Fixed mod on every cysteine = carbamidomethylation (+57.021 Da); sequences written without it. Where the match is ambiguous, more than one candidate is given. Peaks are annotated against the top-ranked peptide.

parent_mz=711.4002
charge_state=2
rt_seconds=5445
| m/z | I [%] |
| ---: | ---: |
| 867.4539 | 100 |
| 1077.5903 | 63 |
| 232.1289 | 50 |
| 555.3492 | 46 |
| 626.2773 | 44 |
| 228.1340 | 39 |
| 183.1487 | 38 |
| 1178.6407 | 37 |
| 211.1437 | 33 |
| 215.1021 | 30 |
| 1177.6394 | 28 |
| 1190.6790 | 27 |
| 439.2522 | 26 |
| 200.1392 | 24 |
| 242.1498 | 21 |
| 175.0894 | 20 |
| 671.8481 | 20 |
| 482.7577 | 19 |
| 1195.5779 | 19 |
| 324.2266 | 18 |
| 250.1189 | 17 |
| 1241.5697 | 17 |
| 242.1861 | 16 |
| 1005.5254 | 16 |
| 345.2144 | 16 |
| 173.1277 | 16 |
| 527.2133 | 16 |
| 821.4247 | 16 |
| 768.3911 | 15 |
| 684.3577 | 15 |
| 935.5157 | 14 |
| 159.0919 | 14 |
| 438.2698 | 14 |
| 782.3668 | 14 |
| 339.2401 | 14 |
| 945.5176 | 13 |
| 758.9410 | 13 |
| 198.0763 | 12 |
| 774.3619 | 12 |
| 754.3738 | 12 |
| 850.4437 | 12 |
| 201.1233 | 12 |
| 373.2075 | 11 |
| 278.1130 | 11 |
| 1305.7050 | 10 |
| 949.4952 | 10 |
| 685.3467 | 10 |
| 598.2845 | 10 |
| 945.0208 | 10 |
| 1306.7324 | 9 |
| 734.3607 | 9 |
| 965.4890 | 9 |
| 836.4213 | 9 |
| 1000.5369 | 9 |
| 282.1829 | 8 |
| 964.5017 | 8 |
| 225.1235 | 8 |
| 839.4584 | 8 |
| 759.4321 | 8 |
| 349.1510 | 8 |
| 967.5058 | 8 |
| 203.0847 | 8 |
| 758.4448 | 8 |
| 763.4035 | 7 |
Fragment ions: y(2) +NV (232.13), y(3) +L (345.21), y(5) +PI (555.35), b(2) +LK (242.19), b(3) +P (339.24), b(8) (768.39), b(9) +V (867.45), b(10) +P (964.50), b(10)²⁺ (482.76), b(11) +I (1077.59), b(12) +L (1190.68), y(2)-NH3 (215.10), a(9) (839.46), int. GAV (228.13), int. PIL (324.23), int. PILN (438.27)
Sequence: LKPDEGGAVPILNV
ID confidence: 99%
Lower-ranked matches: none in contention
Modified residues: none | Formula: C64H108N16O20 | Precursor error: -4.7 ppm | Bonds covered: 7 of 13 | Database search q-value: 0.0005 | Taxon: Cricetulus griseus

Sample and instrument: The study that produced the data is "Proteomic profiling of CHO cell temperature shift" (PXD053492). The sample analysed here came from Cricetulus griseus. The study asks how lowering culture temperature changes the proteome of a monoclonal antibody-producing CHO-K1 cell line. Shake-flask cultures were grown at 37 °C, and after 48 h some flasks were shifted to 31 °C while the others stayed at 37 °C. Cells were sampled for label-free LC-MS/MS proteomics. The sample: strain: CHO-K1 (monoclonal antibody producing); material: cells; medium: SFM-II; treatment: 37 °C (no shift). Proteins were proteolysed with trypsin. Spectra were recorded on Orbitrap Eclipse using HCD fragmentation.